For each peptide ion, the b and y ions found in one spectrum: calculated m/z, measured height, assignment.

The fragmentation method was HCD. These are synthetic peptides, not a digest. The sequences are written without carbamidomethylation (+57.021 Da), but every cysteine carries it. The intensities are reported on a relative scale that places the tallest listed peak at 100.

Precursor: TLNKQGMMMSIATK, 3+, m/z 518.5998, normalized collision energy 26
* mz 670.330 | i 100 | assignment y12²⁺
* mz 650.354 | i 49 | assignment y6
* mz 781.395 | i 32 | assignment y7
* mz 215.139 | i 23 | assignment b2
* mz 773.397 | i 14 | assignment b7
* mz 969.457 | i 14 | assignment y9
* mz 613.309 | i 12 | assignment y11²⁺
* mz 726.872 | i 12 | assignment y13²⁺
* mz 319.198 | i 10 | assignment y3
* mz 1097.515 | i 10 | assignment y10
* mz 642.357 | i 9 | assignment b6
* mz 248.160 | i 8 | assignment y2
* mz 904.438 | i 7 | assignment b8
* mz 147.113 | i 6 | assignment y1
* mz 432.282 | i 6 | assignment y4
* mz 391.201 | i 5 | assignment y7²⁺
* mz 618.301 | i 5 | assignment b11²⁺
* mz 325.681 | i 3 | assignment y6²⁺
* mz 387.202 | i 3 | assignment b7²⁺
* mz 912.435 | i 3 | assignment y8
* mz 452.723 | i 2 | assignment b8²⁺
* mz 653.819 | i 2 | assignment b12²⁺

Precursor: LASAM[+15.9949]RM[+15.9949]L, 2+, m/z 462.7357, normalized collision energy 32
* mz 740.343 | i 100 | assignment y6
* mz 185.128 | i 72 | assignment b2
* mz 811.380 | i 47 | assignment y7
* mz 582.274 | i 31 | assignment y4
* mz 653.311 | i 28 | assignment y5
* mz 370.675 | i 12 | assignment y6²⁺
* mz 435.238 | i 12 | assignment y3
* mz 272.160 | i 10 | assignment b3
* mz 327.159 | i 9 | assignment y5²⁺
* mz 397.188 | i 9 | assignment b7²⁺
* mz 793.370 | i 7 | assignment b7
* mz 132.102 | i 3 | assignment y1
* mz 406.194 | i 3 | assignment y7²⁺
* mz 279.137 | i 2 | assignment y2

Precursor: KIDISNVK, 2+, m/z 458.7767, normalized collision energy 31
* mz 560.340 | i 100 | assignment y5
* mz 147.113 | i 40 | assignment y1
* mz 447.256 | i 32 | assignment y4
* mz 357.213 | i 28 | assignment b3
* mz 360.224 | i 10 | assignment y3
* mz 246.181 | i 8 | assignment y2
* mz 671.372 | i 7 | assignment b6
* mz 470.297 | i 5 | assignment b4
* mz 770.441 | i 5 | assignment b7

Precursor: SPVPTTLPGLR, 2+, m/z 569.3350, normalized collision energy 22
* mz 854.509 | i 100 | assignment y8
* mz 427.758 | i 71 | assignment y8²⁺
* mz 284.160 | i 58 | assignment b3
* mz 477.293 | i 33 | assignment y9²⁺
* mz 185.092 | i 17 | assignment b2
* mz 442.277 | i 8 | assignment y4
* mz 757.457 | i 4 | assignment y7
* mz 953.578 | i 4 | assignment y9

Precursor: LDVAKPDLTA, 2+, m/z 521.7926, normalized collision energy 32
* mz 516.266 | i 100 | assignment y5
* mz 191.103 | i 57 | assignment y2
* mz 852.483 | i 45 | assignment b8
* mz 715.398 | i 37 | assignment y7
* mz 328.187 | i 26 | assignment b3
* mz 644.361 | i 21 | assignment y6
* mz 399.224 | i 13 | assignment b4
* mz 739.398 | i 13 | assignment b7
* mz 229.118 | i 7 | assignment b2
* mz 953.530 | i 6 | assignment b9
* mz 527.319 | i 5 | assignment b5
* mz 477.269 | i 4 | assignment b9²⁺

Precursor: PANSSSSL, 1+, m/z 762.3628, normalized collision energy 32
* mz 370.172 | i 100 | assignment b4
* mz 457.204 | i 63 | assignment b5
* mz 283.140 | i 45 | assignment b3
* mz 544.236 | i 14 | assignment b6
* mz 219.134 | i 13 | assignment y2
* mz 631.268 | i 12 | assignment b7
* mz 169.097 | i 10 | assignment b2
* mz 306.166 | i 10 | assignment y3
* mz 393.198 | i 5 | assignment y4
* mz 132.102 | i 2 | assignment y1

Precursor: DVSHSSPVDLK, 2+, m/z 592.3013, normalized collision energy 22
* mz 260.197 | i 100 | assignment y2
* mz 924.406 | i 90 | assignment b9
* mz 485.254 | i 83 | assignment y9²⁺
* mz 745.409 | i 41 | assignment y7
* mz 441.738 | i 31 | assignment y8²⁺
* mz 147.113 | i 28 | assignment y1
* mz 439.194 | i 18 | assignment b4
* mz 1037.490 | i 17 | assignment b10
* mz 534.788 | i 16 | assignment y10²⁺
* mz 658.377 | i 13 | assignment y6
* mz 526.226 | i 11 | assignment b5
* mz 215.103 | i 10 | assignment b2
* mz 969.500 | i 10 | assignment y9
* mz 571.345 | i 8 | assignment y5
* mz 809.379 | i 8 | assignment b8
* mz 302.135 | i 6 | assignment b3
* mz 375.224 | i 6 | assignment y3
* mz 613.258 | i 6 | assignment b6
* mz 882.468 | i 6 | assignment y8

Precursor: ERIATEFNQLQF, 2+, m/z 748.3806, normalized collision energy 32
* mz 1089.532 | i 100 | assignment b9
* mz 700.362 | i 83 | assignment b6
* mz 1202.616 | i 58 | assignment b10
* mz 847.431 | i 57 | assignment b7
* mz 961.474 | i 53 | assignment b8
* mz 545.270 | i 39 | assignment b9²⁺
* mz 166.086 | i 32 | assignment y1
* mz 294.145 | i 31 | assignment y2
* mz 470.272 | i 22 | assignment b4
* mz 481.241 | i 17 | assignment b8²⁺
* mz 571.320 | i 17 | assignment b5
* mz 286.151 | i 12 | assignment b2